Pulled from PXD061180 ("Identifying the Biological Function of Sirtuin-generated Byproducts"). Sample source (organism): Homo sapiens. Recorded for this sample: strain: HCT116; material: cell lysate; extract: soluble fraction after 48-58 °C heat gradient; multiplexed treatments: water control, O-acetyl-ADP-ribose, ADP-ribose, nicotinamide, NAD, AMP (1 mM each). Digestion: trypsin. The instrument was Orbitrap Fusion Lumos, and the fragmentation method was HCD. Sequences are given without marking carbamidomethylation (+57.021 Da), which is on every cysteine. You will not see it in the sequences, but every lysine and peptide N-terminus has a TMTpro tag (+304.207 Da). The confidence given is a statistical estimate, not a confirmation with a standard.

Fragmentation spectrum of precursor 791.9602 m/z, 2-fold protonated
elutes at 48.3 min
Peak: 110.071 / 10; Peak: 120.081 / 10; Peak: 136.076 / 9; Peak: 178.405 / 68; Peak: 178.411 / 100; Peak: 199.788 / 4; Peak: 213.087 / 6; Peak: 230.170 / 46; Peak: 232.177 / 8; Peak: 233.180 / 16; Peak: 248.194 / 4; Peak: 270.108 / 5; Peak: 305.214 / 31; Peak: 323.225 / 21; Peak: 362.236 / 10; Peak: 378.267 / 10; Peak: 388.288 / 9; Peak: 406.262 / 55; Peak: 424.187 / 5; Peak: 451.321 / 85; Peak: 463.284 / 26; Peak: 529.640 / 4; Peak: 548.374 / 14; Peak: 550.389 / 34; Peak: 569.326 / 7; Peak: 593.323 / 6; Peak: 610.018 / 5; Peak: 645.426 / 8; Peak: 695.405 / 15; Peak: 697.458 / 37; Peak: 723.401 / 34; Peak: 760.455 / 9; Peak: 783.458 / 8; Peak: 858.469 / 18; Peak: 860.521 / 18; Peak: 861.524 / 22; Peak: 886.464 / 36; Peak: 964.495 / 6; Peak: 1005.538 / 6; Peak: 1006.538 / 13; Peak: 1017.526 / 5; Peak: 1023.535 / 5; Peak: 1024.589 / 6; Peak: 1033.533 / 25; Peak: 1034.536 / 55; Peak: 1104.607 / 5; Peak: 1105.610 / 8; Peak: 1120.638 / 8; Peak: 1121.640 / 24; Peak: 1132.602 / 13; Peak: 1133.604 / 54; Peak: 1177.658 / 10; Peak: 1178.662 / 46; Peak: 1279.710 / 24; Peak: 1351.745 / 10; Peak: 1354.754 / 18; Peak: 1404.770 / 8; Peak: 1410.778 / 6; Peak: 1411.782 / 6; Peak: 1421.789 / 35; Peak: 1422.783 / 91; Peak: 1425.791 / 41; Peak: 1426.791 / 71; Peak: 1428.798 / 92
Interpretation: TGPYYFVK
Certainty: confident
PTMs: only the fixed ones
Molecular formula: C65[13C]14H117N11[15N]4O18
Calculated monoisotopic mass: 1581.9052 Da
Precursor mass error: +0.4 ppm
Matched intensity: 33%
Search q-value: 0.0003
Protein: Ribonuclease P protein subunit p40 (RPP40, O75818)
Species: Homo sapiens
Peaks accounted for:
451.321  y1
550.389  y2
697.458  y3
860.521  y4
1120.638  y6
1177.658  y7
406.262  b1
463.284  b2
723.401  b4
886.464  b5
1033.533  b6
1132.602  b7
378.267  a1
695.405  a4
858.469  a5
1005.538  a6
1104.607  a7
424.187  int. PYY
120.081  immonium F
136.076  immonium Y
305.214  tag ion